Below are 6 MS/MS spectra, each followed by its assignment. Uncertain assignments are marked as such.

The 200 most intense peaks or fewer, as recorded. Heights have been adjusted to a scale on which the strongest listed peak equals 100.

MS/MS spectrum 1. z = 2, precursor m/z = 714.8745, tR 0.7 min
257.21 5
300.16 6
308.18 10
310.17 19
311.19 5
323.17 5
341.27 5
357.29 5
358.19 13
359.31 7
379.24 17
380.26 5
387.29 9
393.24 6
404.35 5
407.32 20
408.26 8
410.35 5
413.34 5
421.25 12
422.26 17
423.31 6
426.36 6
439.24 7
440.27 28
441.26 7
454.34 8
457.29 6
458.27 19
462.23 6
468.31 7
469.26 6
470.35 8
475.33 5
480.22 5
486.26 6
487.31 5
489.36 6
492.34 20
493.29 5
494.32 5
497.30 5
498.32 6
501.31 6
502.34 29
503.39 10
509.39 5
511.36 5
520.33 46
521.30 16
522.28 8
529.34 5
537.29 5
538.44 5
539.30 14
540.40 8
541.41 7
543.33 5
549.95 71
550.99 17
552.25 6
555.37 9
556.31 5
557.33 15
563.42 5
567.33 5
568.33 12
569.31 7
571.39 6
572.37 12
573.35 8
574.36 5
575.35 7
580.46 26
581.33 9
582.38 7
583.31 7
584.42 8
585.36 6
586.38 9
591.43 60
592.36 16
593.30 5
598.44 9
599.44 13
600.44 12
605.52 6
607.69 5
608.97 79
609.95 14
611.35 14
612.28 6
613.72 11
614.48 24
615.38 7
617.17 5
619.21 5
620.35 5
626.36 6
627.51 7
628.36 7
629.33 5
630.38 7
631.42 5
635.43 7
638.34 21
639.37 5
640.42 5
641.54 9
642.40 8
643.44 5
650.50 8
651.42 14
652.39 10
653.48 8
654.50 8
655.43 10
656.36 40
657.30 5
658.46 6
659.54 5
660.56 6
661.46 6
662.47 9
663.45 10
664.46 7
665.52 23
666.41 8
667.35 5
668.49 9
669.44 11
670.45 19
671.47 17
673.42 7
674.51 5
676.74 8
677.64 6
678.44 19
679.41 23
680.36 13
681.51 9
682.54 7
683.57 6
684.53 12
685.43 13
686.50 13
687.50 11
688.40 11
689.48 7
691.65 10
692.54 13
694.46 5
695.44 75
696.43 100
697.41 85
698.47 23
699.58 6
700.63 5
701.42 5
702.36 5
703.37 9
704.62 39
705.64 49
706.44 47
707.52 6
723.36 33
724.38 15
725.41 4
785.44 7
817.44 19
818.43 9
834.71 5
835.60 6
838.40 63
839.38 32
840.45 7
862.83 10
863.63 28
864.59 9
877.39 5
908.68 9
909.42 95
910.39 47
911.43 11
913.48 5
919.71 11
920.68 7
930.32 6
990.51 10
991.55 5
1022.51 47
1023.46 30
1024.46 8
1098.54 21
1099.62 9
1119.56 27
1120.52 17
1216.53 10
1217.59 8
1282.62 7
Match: VIGHLAN[+0.9840]GNLEYK
Match confidence: high
Elemental formula: C64H101N17O20; Theoretical neutral mass: 1427.7409 Da; Backbone bonds with an ion: 11 of 12; Precursor neutral mass: 1427.734 Da
Marked peaks: 310.17 [y(2)] | 379.24 [a(4)] | 407.32 [b(4)] | 421.25 [y(3)-H2O] | 439.24 [y(3)] | 492.34 [a(5)] | 502.34 [b(5)-H2O] | 503.39 [b(5)-H2O M+1] | 520.33 [b(5)] | 521.30 [b(5) M+1] | 552.25 [y(4)] | 580.46 [y(10)++] | 591.43 [b(6)] | 592.36 [b(6) M+1] | 608.97 [y(11)++] | 665.52 [y(12)++] | 688.40 [b(7)-H2O] | 705.64 [prec-H2O++] | 723.36 [y(6)] | 724.38 [y(6) M+1] | 838.40 [y(7)] | 839.38 [y(7) M+1] | 877.39 [b(9)] | 909.42 [y(8)] | 910.39 [y(8) M+1] | 990.51 [b(10)] | 991.55 [b(10) M+1] | 1022.51 [y(9)] | 1023.46 [y(9) M+1] | 1119.56 [b(11)] | 1120.52 [b(11) M+1] | 1216.53 [y(11)] | 1217.59 [y(11) M+1] | 1282.62 [b(12)]

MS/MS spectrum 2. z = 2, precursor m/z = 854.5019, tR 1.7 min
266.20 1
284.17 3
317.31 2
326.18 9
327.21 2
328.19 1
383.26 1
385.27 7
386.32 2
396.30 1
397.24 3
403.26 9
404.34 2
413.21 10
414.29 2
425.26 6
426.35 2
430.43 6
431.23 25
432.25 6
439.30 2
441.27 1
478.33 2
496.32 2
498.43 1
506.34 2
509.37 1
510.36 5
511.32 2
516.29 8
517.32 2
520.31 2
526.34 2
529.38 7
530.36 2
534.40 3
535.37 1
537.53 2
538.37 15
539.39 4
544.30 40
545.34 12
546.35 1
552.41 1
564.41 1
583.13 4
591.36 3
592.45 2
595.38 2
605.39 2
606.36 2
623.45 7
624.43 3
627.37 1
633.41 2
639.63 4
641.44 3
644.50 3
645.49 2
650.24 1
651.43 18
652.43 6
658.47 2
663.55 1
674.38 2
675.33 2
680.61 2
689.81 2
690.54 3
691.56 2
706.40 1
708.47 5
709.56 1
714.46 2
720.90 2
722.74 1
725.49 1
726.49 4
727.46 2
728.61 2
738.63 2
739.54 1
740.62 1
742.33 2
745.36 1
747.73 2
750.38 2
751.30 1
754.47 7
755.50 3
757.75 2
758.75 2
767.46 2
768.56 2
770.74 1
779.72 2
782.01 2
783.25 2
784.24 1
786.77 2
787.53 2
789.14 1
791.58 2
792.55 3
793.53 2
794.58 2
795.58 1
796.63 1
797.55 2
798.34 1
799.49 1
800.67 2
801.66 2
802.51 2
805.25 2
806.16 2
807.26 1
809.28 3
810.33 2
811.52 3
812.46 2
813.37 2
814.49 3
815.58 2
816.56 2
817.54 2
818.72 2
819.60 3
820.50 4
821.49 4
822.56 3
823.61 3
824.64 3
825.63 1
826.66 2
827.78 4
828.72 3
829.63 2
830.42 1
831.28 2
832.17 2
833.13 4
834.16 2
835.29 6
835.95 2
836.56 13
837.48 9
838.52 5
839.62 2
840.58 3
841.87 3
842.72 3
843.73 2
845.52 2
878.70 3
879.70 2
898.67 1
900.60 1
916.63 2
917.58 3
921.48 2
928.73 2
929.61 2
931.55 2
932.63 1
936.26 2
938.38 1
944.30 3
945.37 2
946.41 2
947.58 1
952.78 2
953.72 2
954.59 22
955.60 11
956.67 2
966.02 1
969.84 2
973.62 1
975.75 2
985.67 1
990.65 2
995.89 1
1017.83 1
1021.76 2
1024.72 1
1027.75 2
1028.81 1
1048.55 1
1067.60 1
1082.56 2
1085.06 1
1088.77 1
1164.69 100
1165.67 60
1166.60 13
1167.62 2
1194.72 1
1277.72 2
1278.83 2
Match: [+26.0157]-IGSFIPIPGIDAAVLAK
Match confidence: low
Precursor neutral mass: 1706.989 Da
Marked peaks: 284.17 [b(3)] | 403.26 [a(4)] | 413.21 [b(4)-H2O] | 414.29 [b(4)-H2O M+1] | 430.43 [y(4)] | 431.23 [b(4)] | 432.25 [b(4) M+1] | 516.29 [a(5)] | 526.34 [b(5)-H2O] | 544.30 [b(5)] | 545.34 [b(5) M+1] | 623.45 [b(6)-H2O] | 624.43 [b(6)-H2O M+1] | 641.44 [b(6)] | 726.49 [a(7)] | 754.47 [b(7)] | 755.50 [b(7) M+1] | 840.58 [y(9)-NH3] | 954.59 [y(10)] | 955.60 [y(10) M+1] | 1164.69 [y(12)] | 1165.67 [y(12) M+1]

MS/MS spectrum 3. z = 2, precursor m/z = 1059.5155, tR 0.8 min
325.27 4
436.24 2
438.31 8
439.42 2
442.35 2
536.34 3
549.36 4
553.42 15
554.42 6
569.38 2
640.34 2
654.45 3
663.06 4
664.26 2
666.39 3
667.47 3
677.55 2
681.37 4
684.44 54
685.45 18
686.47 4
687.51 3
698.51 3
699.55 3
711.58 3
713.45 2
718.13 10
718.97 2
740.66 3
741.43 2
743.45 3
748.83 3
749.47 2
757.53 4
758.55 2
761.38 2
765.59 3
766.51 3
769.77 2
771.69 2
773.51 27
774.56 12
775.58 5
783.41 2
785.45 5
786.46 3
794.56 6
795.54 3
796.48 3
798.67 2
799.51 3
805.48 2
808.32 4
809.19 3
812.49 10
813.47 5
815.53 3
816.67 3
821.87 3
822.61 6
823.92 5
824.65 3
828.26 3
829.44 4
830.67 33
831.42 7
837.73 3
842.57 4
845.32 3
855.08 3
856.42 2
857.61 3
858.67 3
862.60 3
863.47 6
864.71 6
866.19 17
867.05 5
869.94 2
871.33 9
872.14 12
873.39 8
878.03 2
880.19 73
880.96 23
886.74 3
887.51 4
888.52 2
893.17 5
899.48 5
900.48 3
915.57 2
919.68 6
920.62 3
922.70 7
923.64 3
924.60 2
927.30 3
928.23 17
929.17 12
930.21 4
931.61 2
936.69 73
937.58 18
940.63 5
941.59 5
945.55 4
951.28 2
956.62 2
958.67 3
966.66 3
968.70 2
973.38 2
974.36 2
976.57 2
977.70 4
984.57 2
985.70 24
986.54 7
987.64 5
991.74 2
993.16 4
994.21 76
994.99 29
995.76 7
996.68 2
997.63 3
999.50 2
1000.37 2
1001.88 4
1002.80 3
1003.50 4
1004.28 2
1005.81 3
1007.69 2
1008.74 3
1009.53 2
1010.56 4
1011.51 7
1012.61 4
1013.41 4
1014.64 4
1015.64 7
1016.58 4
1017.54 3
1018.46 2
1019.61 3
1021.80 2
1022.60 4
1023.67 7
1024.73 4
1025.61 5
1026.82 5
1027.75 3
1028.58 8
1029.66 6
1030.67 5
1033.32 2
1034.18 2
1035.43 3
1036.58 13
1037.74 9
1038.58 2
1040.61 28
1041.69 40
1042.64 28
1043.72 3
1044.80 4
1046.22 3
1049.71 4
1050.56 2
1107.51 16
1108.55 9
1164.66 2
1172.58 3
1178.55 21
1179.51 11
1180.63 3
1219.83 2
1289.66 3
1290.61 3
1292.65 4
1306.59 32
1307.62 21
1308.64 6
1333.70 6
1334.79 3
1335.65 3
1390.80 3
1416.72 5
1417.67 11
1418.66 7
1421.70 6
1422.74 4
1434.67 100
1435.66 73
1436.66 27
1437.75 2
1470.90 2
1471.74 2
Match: VYAGNE[+14.0157]HNHAAQQPQVLDI
Match confidence: high
Elemental formula: C92H140N28O30; Theoretical neutral mass: 2117.0290 Da; Backbone bonds with an ion: 11 of 18; Precursor neutral mass: 2117.016 Da
Marked peaks: 569.38 [y(5)-H2O] | 666.39 [y(6)-H2O] | 684.44 [y(6)] | 685.45 [y(6) M+1] | 718.13 [b(13)++] | 785.45 [b(7)] | 786.46 [b(7) M+1] | 812.49 [y(7)] | 813.47 [y(7) M+1] | 830.67 [b(15)++] | 871.33 [a(8)] | 880.19 [b(16)++] | 899.48 [b(8)] | 900.48 [b(8) M+1] | 936.69 [b(17)++] | 994.21 [b(18)++] | 1011.51 [y(9)] | 1012.61 [y(9) M+1] | 1036.58 [b(9)] | 1037.74 [b(9) M+1] | 1107.51 [b(10)] | 1108.55 [b(10) M+1] | 1178.55 [b(11)] | 1179.51 [b(11) M+1] | 1306.59 [b(12)] | 1307.62 [b(12) M+1] | 1333.70 [y(12)] | 1334.79 [y(12) M+1] | 1417.67 [b(13)-NH3] | 1418.66 [b(13)-NH3 M+1] | 1434.67 [b(13)] | 1435.66 [b(13) M+1]

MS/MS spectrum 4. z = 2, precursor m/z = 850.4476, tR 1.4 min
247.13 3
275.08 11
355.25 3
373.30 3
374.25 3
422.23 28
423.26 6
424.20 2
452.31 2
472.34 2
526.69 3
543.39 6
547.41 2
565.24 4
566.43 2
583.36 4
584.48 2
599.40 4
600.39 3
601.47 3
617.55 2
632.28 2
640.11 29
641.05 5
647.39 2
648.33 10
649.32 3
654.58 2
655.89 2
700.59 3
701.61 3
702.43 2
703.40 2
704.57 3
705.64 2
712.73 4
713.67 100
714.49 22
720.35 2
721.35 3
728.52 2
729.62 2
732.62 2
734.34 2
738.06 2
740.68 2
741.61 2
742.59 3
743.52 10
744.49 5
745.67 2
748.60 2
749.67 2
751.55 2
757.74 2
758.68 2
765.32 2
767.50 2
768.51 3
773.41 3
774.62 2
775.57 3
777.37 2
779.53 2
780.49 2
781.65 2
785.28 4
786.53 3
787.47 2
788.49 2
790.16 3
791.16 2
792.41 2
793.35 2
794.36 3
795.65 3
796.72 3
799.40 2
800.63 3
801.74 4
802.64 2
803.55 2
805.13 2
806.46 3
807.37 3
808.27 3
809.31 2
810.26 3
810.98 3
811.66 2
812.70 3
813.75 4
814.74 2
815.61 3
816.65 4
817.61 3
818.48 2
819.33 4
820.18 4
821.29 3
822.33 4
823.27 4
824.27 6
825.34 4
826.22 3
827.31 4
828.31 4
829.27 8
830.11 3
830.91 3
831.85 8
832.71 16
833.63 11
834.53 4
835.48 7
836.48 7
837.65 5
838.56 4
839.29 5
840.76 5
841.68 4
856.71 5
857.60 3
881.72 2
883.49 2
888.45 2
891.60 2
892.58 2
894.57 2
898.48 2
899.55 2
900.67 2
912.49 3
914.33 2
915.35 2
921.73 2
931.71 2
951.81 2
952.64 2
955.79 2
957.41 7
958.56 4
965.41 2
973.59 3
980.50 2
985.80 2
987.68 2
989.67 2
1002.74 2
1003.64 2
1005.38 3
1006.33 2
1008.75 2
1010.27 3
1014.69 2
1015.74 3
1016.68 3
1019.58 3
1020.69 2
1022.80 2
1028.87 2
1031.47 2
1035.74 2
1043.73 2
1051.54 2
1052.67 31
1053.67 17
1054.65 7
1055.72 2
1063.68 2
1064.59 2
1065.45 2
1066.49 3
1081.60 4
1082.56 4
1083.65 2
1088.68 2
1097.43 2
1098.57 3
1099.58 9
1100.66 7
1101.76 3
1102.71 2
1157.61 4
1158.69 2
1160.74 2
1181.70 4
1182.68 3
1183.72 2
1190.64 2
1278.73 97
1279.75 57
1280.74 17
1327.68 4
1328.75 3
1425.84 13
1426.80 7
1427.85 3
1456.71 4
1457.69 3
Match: ME[+14.0157]FPEPVISIAVEPK
Match confidence: high
Elemental formula: C79H126N16O23S; Theoretical neutral mass: 1698.8902 Da; Backbone bonds with an ion: 9 of 14; Precursor neutral mass: 1698.881 Da
Marked peaks: 247.13 [a(2)] | 275.08 [b(2)] | 355.25 [y(3)-H2O] | 373.30 [y(3)] | 422.23 [b(3)] | 423.26 [b(3) M+1] | 472.34 [y(4)] | 543.39 [y(5)] | 640.11 [y(12)++] | 648.33 [b(5)] | 649.32 [b(5) M+1] | 713.67 [y(13)++] | 743.52 [y(7)] | 744.49 [y(7) M+1] | 1052.67 [y(10)] | 1053.67 [y(10) M+1] | 1157.61 [b(10)] | 1158.69 [b(10) M+1] | 1181.70 [y(11)] | 1182.68 [y(11) M+1] | 1278.73 [y(12)] | 1279.75 [y(12) M+1] | 1327.68 [b(12)] | 1328.75 [b(12) M+1] | 1425.84 [y(13)] | 1426.80 [y(13) M+1] | 1456.71 [b(13)] | 1457.69 [b(13) M+1]

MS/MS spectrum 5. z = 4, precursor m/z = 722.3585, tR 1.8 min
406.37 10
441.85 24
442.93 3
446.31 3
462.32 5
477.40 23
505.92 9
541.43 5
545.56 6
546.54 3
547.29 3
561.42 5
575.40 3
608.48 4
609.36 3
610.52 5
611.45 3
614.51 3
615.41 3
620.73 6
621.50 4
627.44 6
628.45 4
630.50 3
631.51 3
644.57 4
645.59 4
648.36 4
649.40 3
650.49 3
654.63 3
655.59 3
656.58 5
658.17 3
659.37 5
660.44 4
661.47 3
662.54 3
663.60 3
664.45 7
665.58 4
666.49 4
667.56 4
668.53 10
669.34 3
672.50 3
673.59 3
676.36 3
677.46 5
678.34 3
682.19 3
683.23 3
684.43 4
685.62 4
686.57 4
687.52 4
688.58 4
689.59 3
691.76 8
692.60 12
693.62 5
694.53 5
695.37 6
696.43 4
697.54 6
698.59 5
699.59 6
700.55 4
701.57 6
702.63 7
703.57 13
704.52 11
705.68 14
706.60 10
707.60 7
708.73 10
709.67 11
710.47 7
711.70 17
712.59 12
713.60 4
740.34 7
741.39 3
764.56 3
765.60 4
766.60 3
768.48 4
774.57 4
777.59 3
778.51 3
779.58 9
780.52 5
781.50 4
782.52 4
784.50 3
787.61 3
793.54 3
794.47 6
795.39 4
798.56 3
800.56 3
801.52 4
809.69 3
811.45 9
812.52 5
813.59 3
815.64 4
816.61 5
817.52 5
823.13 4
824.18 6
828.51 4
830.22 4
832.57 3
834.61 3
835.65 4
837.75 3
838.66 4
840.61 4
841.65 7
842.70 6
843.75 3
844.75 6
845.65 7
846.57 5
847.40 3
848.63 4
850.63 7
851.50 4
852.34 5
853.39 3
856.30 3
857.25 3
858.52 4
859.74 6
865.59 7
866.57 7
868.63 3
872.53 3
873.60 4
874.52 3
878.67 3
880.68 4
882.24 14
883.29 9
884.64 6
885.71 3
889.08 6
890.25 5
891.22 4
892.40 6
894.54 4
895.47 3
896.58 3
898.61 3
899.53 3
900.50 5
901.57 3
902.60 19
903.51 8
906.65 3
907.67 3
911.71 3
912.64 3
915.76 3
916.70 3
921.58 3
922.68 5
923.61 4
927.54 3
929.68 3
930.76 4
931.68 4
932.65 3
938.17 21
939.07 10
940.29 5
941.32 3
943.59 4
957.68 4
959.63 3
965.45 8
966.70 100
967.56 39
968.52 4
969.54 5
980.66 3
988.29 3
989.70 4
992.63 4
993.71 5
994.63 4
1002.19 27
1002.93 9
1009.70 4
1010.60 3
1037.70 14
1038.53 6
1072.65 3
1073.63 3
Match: VNNIGEIAAAGADMFVAGSAIFDKPDYK isolated at M+2
Match confidence: high
Elemental formula: C129H198N32O41S; Theoretical neutral mass: 2883.4113 Da; Backbone bonds with an ion: 6 of 27; Precursor neutral mass: 2885.405 Da (M+2 peak)
Marked peaks: 406.37 [b(8)++] | 505.92 [b(11)++] | 668.53 [y(19)+++] | 779.58 [y(14)++] | 811.45 [b(8)] | 812.52 [b(8) M+1] | 902.60 [y(16)++] | 938.17 [y(17)++] | 966.70 [y(18)++] | 1002.19 [y(19)++] | 1037.70 [y(20)++]

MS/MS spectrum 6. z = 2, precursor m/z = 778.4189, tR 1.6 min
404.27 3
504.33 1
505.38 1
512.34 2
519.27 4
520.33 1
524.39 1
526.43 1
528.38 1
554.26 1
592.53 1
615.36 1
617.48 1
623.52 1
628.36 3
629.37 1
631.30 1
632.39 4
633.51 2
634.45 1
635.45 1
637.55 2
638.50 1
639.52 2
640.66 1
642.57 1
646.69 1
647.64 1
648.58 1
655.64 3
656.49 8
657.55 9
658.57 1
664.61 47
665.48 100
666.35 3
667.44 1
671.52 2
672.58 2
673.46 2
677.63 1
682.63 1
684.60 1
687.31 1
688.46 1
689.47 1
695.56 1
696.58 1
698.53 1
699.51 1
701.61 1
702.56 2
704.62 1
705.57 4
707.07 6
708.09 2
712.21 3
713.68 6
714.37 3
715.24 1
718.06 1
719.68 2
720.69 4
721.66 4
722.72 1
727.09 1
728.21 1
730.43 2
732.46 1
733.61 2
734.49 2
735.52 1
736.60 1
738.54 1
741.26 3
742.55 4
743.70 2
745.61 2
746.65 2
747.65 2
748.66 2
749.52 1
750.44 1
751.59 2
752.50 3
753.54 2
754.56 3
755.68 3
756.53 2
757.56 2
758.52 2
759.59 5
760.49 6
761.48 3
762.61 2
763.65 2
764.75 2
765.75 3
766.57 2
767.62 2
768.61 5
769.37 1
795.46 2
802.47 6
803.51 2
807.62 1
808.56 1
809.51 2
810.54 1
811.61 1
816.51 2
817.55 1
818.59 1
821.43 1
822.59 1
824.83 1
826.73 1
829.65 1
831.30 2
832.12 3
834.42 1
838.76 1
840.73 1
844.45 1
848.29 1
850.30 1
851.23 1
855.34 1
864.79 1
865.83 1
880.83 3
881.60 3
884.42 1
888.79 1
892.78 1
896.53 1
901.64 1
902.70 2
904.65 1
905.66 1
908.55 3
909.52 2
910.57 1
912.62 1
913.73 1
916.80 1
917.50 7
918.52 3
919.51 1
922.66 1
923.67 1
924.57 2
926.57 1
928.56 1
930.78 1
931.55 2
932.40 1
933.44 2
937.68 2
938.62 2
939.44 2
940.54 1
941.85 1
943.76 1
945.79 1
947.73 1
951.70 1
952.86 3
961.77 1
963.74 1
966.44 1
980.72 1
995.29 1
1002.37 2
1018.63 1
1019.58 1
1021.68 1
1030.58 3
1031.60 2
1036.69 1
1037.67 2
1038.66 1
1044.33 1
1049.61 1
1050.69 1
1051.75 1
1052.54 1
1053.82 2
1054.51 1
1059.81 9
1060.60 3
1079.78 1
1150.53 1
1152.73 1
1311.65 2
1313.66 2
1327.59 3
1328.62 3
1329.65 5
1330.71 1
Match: LLPW[+15.9949]IDGLLDAGEK
Match confidence: low
Not ruled out: LLP[+15.9949]WIDGLLDAGEK, very low
Localization is not certain.
Precursor neutral mass: 1554.823 Da
Marked peaks, taking the likeliest candidate: 404.27 [y(4)] | 519.27 [y(5)] | 520.33 [y(5) M+1] | 632.39 [y(6)] | 665.48 [y(12)++] | 754.56 [b(6)] | 802.47 [y(8)] | 803.51 [y(8) M+1] | 917.50 [y(9)] | 918.52 [y(9) M+1] | 1030.58 [y(10)] | 1031.60 [y(10) M+1] | 1329.65 [y(12)] | 1330.71 [y(12) M+1]

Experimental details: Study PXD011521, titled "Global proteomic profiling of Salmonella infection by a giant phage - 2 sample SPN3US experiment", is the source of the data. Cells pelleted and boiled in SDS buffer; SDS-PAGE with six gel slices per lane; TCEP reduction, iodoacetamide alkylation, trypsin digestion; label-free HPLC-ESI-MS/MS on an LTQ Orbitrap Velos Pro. The enzyme used for digestion was trypsin. The instrument in this experiment was LTQ Orbitrap Velos. Fragment tolerance: 0.5 m/z.